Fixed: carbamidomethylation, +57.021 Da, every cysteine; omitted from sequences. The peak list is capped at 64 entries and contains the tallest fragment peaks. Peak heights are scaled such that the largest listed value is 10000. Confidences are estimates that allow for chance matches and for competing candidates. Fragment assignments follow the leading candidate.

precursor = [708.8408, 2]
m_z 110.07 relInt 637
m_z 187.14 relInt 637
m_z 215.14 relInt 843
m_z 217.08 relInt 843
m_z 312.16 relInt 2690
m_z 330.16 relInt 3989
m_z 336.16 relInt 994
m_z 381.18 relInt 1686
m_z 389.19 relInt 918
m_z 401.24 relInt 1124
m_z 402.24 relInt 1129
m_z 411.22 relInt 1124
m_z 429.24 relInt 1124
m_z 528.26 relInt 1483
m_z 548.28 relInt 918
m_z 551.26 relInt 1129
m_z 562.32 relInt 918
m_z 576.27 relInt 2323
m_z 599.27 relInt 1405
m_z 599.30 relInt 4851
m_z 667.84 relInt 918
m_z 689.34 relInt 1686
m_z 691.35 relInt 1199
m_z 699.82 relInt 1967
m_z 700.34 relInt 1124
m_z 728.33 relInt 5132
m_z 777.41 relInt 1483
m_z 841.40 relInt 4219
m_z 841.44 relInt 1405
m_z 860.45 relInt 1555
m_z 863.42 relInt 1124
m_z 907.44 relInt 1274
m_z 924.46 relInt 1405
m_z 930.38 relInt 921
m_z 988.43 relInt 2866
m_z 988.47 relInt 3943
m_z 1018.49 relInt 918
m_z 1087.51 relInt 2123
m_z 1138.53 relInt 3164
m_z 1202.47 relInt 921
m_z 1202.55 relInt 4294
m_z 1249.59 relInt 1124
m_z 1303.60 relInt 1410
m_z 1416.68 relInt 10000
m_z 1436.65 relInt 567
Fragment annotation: 381.18: y3+ +M(ox)SK, 528.26: y4+ +F, 728.33: y6+ +EA, 841.40: y7+ +L, 988.43: y8+ +M(ox), 1087.51: y9+ +V, 1202.55: y10+ +D, 1303.60: y11+ +T, 215.14: b2+ +LT, 330.16: b3+ +D, 429.24: b4+ +V, 576.27: b5+ +M(ox), 777.41: y7-CH4SO+, 312.16: b3-H2O+, 411.22: b4-H2O+, 1018.49: b9-H2O+, 187.14: a2+, 401.24: a4+, 548.28: a5+, 699.82: p-H2O++, 700.34: p-NH3++, 1416.68: p+
Match: LTDVM(ox)LEAFM(ox)SK
Confidence: very high
Formula: C61H101N13O21S2; Mass error: -0.4 ppm; Backbone bonds with an ion: 8 of 11; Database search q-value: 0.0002; Protein match: Lysosome-associated membrane glycoprotein (D915_004818, A0A4E0RDE9); Species: Fasciola hepatica; Precursor neutral mass: 1415.667 Da; Residues the ladder does not order: E7-A8, M10-K12

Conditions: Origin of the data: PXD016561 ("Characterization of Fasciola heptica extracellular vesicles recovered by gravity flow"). Taxonomy: Fasciola hepatica. Extracellular vesicles from 5 h adult worm excretory-secretory culture, concentrated by gravity flow dialysis (1000 kDa) and 0.2 µm filtered; in-solution trypsin digestion, C18 stage tip, nanoLC-ESI-MS/MS on Orbitrap Fusion, Mascot/Scaffold search. Sample details: material: extracellular vesicles from excretory-secretory products; time: adult stage, 5 h culture; extract: gravity flow dialysis isolation. The enzyme used for digestion was trypsin.